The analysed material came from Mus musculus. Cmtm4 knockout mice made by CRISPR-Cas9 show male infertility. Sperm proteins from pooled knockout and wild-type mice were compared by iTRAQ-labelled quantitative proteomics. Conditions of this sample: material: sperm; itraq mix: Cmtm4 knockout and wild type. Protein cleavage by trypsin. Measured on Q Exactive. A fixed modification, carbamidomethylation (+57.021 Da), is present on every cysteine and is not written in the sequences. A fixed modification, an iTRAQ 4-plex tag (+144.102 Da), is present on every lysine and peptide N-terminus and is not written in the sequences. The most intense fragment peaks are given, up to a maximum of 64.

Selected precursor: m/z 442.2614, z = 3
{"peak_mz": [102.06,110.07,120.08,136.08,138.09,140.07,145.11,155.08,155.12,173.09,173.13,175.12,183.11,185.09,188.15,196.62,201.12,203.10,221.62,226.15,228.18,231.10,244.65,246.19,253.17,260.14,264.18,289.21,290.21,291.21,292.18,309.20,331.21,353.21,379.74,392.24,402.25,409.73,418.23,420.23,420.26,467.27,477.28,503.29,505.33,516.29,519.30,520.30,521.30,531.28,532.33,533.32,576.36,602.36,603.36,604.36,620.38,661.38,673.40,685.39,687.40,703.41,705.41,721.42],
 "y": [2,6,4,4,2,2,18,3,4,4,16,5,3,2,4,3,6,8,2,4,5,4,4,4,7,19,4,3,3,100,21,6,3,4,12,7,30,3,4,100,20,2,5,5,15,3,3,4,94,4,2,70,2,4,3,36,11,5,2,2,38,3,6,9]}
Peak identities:
291.21 y_1
420.26 y_2
521.30 y_3
620.38 y_4
721.42 y_5
292.18 b_1
420.23 b_2
533.32 b_3
604.36 b_4
705.41 b_5
402.25 y_2-H2O
503.29 y_3-H2O
602.36 y_4-H2O
703.41 y_5-H2O
516.29 b_3-NH3
687.40 b_5-H2O
264.18 a_1
392.24 a_2
505.33 a_3
576.36 a_4
155.08 internal-AT-H2O
173.09 internal-AT
173.13 internal-TV-CO
183.11 internal-TV-H2O
201.12 internal-TV
203.10 internal-TE-CO
231.10 internal-TE
102.06 E immonium
120.08 F immonium
145.11 intact tag
Proposed peptide: FQIATVTEK (prob. 0.99)
Mods: only the fixed ones
Molecular formula: C55[13C]6H101N13[15N]2O17
Mass error: -1.4 ppm
Bonds covered: 8 of 8
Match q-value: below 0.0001
Organism: Mus musculus
Order not shown by the fragments: none